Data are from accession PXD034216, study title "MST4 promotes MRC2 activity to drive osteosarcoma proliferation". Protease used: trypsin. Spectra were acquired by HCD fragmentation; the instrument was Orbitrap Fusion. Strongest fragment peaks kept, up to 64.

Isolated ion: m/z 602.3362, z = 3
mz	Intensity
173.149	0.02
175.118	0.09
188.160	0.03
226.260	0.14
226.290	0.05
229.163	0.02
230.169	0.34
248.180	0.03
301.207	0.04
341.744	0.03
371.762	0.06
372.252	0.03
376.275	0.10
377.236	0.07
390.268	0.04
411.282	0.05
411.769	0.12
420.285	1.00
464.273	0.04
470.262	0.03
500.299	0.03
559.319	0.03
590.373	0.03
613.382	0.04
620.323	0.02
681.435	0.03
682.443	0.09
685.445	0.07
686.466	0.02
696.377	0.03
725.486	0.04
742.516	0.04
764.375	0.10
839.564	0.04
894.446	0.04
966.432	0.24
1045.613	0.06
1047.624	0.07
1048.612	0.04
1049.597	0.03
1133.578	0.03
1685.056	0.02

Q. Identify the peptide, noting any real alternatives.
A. [TMT6plex]-FSAGGDSDPPLK[TMT6plex]R
Match confidence: secure

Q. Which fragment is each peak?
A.
420.285	y5^2
230.169	cleaved tag
966.432	b8
411.769	y5-17^2
764.375	b6
175.118	y1
377.236	b1
371.762	y4^2
464.273	b2
839.564	y5
725.486	y4-17
742.516	y4

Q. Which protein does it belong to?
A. Zinc finger CCCH domain-containing protein 11A (ZC3H11A, O75152), residues 289 to 301.

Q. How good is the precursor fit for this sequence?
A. A theoretical m/z of 602.3368 puts the error at -1.0 ppm.

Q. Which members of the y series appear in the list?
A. y1, y4 and y5.

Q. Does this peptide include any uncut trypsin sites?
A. 1; cleavage was missed after K12.